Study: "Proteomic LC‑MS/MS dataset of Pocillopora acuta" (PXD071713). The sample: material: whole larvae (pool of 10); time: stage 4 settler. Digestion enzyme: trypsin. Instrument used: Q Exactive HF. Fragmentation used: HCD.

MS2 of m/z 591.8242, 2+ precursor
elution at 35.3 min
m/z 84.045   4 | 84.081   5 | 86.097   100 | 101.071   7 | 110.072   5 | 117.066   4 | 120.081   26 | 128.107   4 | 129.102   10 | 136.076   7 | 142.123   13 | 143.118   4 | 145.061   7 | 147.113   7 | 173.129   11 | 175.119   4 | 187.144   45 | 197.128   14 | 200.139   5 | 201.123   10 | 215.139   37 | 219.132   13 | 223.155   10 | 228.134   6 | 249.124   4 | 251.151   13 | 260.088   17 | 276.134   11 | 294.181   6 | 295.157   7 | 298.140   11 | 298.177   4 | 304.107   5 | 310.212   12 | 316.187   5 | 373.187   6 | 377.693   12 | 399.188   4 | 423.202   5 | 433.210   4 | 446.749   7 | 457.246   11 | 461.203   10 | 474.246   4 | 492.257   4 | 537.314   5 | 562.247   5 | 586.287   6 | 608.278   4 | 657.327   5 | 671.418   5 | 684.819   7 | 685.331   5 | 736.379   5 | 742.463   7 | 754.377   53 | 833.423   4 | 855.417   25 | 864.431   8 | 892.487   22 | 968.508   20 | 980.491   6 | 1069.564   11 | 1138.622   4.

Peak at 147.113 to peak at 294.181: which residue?
Taking the difference yields 147.068, in agreement with phenylalanine (F), residue mass 147.068.

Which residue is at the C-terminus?
K, lysine.

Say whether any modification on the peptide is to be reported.
No, nothing to report.

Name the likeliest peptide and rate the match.
ITITPAEYFK [99%]

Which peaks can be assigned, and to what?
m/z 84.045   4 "imm E-H2O" | 84.081   5 "imm K-NH3" | 86.097   100 "imm L/I" | 101.071   7 "n/a" | 110.072   5 "n/a" | 117.066   4 "n/a" | 120.081   26 "imm F" | 128.107   4 "n/a" | 129.102   10 "y1-H2O+" | 136.076   7 "imm Y" | 142.123   13 "n/a" | 143.118   4 "n/a" | 145.061   7 "n/a" | 147.113   7 "y1+" | 173.129   11 "n/a" | 175.119   4 "n/a" | 187.144   45 "a2+" | 197.128   14 "b2-H2O+" | 200.139   5 "n/a" | 201.123   10 "n/a" | 215.139   37 "b2+" | 219.132   13 "n/a" | 223.155   10 "n/a" | 228.134   6 "n/a" | 249.124   4 "n/a" | 251.151   13 "n/a" | 260.088   17 "n/a" | 276.134   11 "n/a" | 294.181   6 "y2+" | 295.157   7 "n/a" | 298.140   11 "PAE internal" | 298.177   4 "TIT-H2O internal" | 304.107   5 "n/a" | 310.212   12 "b3-H2O+" | 316.187   5 "TIT internal" | 373.187   6 "n/a" | 377.693   12 "y6++" | 399.188   4 "TPAE internal" | 423.202   5 "n/a" | 433.210   4 "n/a" | 446.749   7 "n/a" | 457.246   11 "y3+" | 461.203   10 "PAEY internal" | 474.246   4 "n/a" | 492.257   4 "n/a" | 537.314   5 "n/a" | 562.247   5 "n/a" | 586.287   6 "y4+" | 608.278   4 "n/a" | 657.327   5 "y5+" | 671.418   5 "n/a" | 684.819   7 "n/a" | 685.331   5 "n/a" | 736.379   5 "n/a" | 742.463   7 "n/a" | 754.377   53 "y6+" | 833.423   4 "n/a" | 855.417   25 "y7+" | 864.431   8 "n/a" | 892.487   22 "n/a" | 968.508   20 "y8+" | 980.491   6 "n/a" | 1069.564   11 "y9+" | 1138.622   4 "n/a".

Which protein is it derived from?
Uncharacterized protein (pdam_00023982, A0A3M6UMP9, Pocillopora damicornis), residues 651 to 660; the same sequence is also encoded elsewhere (other genes: 1).